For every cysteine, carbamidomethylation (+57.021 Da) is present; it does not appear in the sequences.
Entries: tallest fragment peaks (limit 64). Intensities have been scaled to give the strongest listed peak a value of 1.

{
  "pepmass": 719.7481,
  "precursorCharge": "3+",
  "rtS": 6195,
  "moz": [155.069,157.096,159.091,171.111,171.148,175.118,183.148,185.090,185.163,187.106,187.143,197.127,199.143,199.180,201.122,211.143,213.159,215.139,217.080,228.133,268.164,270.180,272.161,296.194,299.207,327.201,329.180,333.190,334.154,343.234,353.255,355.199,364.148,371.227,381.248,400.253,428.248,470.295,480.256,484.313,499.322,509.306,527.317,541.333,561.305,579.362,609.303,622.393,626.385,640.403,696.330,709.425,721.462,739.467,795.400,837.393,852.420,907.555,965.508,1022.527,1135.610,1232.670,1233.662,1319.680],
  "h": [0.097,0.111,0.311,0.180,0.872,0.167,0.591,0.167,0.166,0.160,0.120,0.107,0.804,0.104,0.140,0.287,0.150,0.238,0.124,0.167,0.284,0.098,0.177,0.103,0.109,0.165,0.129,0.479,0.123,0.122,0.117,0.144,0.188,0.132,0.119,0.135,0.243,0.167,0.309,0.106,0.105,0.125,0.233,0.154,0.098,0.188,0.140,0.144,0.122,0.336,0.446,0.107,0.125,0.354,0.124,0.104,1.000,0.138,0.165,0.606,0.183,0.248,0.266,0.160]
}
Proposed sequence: VVITGLGVVSPIGIGVSEFWK (0.98)
Chemical formula: C103H165N23O27
Monoisotopic mass: 2156.2245 Da
Mass error: -1.0 ppm
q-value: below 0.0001
Protein match: 3-oxoacyl-[acyl-carrier-protein] synthase 2 (fabF, A0A0K2GCE9)
Protein positions: 5-25
Fragment ions: 333.19 [y2]; 480.26 [y3]; 609.30 [y4]; 696.33 [y5]; 795.40 [y6]; 852.42 [y7]; 965.51 [y8]; 1022.53 [y9]; 1135.61 [y10]; 1232.67 [y11]; 1319.68 [y12]; 199.14 [b2]; 470.30 [b5]; 640.40 [b7]; 739.47 [b8]; 622.39 [b7-H2O]; 721.46 [b8-H2O]; 907.56 [b10-H2O]; 171.15 [a2]; 157.10 [int. GV]; 171.11 [int. GL]; 183.15 [int. PI-CO]; 185.09 [int. SP]; 185.16 [int. VI-CO]; 187.11 [int. VS]; 187.14 [int. IT-CO]; 197.13 [int. IT-H2O]; 211.14 [int. PI]; 213.16 [int. VI]; 215.14 [int. IT]; 217.08 [int. SE]; 228.13 [int. GLG]; 268.16 [int. PIG]; 270.18 [int. LGV]; 272.16 [int. ITG]; 327.20 [int. GLGV]; 329.18 [int. TGLG]; 334.15 [int. FW]; 355.20 [int. SPIG]; 364.15 [int. SEF]; 371.23 [int. VITG]; 381.25 [int. PIGI]; 159.09 [W immonium]

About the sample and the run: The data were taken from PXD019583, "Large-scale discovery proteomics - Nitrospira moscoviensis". Sample from Nitrospira moscoviensis. The sample: run type: fraction series; strain: M-1; genome: NZ_CP011801.1; material: cells; medium: NOB mineral salts medium with nitrite; setting: membrane bioreactor, steady state; extract: soluble protein fraction, high pH reversed-phase fractionated; fraction: high pH fraction 8. enzyme=trypsin. The instrument was Q Exactive.